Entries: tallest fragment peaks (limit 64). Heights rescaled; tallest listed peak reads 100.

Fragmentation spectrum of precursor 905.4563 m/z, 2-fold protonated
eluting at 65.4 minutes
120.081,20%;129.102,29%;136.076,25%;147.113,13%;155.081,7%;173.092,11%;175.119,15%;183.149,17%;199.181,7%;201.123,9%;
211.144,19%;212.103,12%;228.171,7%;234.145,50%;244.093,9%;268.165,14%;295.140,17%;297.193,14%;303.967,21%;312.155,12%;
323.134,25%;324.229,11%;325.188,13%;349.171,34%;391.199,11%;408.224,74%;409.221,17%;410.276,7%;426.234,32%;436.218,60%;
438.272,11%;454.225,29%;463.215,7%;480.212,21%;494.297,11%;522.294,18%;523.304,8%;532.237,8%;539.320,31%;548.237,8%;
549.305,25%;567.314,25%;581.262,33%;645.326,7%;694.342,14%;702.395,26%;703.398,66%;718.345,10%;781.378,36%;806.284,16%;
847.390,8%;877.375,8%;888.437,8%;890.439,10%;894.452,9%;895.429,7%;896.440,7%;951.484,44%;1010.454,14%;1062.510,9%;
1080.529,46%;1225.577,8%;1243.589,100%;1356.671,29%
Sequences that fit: {"EGGPLLYEGISLTMN[+0.9840]SK": "99%"}
Monoisotopic mass: 1808.8866 Da; Precursor error: +6.3 ppm; Cleavages seen: 13 of 16; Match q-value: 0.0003; From protein: Prolyl 3-hydroxylase 1 (P3H1, Q32P28); Protein positions: 448-464; Protein's organism: Homo sapiens; Order not fixed by the main ion series: E1-G3, P4-L5
Marked peaks:
| m/z | ion |
|---|---|
| 129.102 | y1-H2O |
| 136.076 | imm(Y) |
| 147.113 | y1 |
| 155.081 | internal GP |
| 183.149 | internal PL-CO |
| 201.123 | internal IS |
| 211.144 | internal PL |
| 212.103 | internal GGP |
| 234.145 | y2 |
| 244.093 | b3 |
| 268.165 | internal GPL |
| 323.134 | b4-H2O |
| 324.229 | internal PLL |
| 325.188 | internal GGPL |
| 349.171 | y3 |
| 426.234 | a5 |
| 436.218 | b5-H2O |
| 454.225 | b5 |
| 480.212 | y4 |
| 539.320 | a6 |
| 549.305 | b6-H2O |
| 567.314 | b6 |
| 581.262 | y5 |
| 694.342 | y6 |
| 781.378 | y7 |
| 894.452 | y8 |
| 896.440 | p-H2O^2+ |
| 951.484 | y9 |
| 1062.510 | y10-H2O |
| 1080.529 | y10 |
| 1225.577 | y11-H2O |
| 1243.589 | y11 |
| 1356.671 | y12 |

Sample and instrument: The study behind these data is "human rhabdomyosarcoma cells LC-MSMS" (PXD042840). The sample was sourced from Homo sapiens. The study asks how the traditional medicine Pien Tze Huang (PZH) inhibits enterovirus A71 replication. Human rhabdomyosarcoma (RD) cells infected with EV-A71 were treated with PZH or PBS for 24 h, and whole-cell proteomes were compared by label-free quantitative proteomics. Sample details: run type: blank. Proteins were subjected to digestion with trypsin. How were the spectra acquired? On Q Exactive HF, using HCD.